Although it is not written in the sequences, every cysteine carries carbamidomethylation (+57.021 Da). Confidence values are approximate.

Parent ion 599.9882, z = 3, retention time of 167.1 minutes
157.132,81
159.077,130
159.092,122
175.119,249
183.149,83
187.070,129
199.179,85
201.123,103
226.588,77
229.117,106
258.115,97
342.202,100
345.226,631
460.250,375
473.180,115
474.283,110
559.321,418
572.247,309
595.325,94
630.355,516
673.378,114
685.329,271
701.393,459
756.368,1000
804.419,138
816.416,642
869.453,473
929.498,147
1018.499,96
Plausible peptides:
1) N[+0.9840]GHYVLALLDAAVDGLR, fairly confident
Molecular formula: C80H128N22O25
Calculated mass: 1796.9421 Da
Error: +0.4 ppm
Share of listed intensity explained: 85%
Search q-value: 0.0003
From protein: 4-hydroxythreonine-4-phosphate dehydrogenase (pdxA, Q1LRA2)
Position in protein: 98-114
Measured neutral mass: 1796.943 Da
Fragment ions: internal DA-CO = 159.077; y1 = 175.119; internal DA = 187.070; internal LD-CO = 201.123; internal LD = 229.117; internal LLD = 342.202; y3 = 345.226; y4 = 460.250; b4 = 473.180; y5 = 559.321; b5 = 572.247; y6 = 630.355; b6 = 685.329; y7 = 701.393; b7 = 756.368; y8 = 816.416; b8 = 869.453; y9 = 929.498

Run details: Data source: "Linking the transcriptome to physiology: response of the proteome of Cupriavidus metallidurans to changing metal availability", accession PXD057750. The specimen is from Cupriavidus metallidurans CH34. Conditions of this sample: medium: Tris-buffered mineral salt medium with sodium gluconate. For digestion, trypsin was used. Instrument: Orbitrap Exploris 480; fragmentation: HCD.